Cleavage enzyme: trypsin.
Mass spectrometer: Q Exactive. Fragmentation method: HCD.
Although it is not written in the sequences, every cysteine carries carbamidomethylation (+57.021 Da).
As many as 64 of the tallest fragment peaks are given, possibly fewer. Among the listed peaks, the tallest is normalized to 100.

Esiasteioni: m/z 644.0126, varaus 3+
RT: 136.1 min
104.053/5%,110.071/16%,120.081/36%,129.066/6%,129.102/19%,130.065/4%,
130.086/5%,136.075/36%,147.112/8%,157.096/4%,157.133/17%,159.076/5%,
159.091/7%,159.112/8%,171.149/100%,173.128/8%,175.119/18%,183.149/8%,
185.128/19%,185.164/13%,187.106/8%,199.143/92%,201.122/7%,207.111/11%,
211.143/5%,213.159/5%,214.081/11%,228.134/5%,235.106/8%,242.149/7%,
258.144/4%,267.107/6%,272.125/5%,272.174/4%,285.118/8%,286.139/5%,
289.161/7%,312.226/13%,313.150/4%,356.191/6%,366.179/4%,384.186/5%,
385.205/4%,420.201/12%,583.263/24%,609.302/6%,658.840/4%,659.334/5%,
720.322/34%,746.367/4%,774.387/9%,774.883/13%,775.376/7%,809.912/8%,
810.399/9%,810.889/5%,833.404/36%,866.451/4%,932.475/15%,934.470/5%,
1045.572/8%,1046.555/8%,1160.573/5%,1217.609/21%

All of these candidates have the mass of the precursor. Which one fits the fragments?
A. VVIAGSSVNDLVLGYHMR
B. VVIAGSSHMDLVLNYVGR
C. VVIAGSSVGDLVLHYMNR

Result: C, VVIAGSSVGDLVLHYMNR.

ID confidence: 99%
Fragment annotation: Imm-M (104.053) | Imm-H (110.071) | internal AG (129.066) | internal VG-CO (129.102) | Imm-Y (136.075) | internal VG (157.096) | internal IA-CO (157.133) | internal SV-CO (159.112) | a2 (171.149) | y1 (175.119) | internal IA (185.128) | internal VI-CO (185.164) | internal SV (187.106) | b2 (199.143) | internal VI (213.159) | internal IAG (242.149) | internal VGD (272.125) | internal GDL (286.139) | y2 (289.161) | b3 (312.226) | internal VGDL (385.205) | y3 (420.201) | y4 (583.263) | y10 2+ (609.302) | y11 2+ (658.840) | y5 (720.322) | y14 2+ (774.387) | y14 2+ isotope (774.883) | y15 2+ (809.912) | y6 (833.404) | y16 2+ (866.451) | y7 (932.475) | y8 (1045.572) | y9 (1160.573) | y10 (1217.609)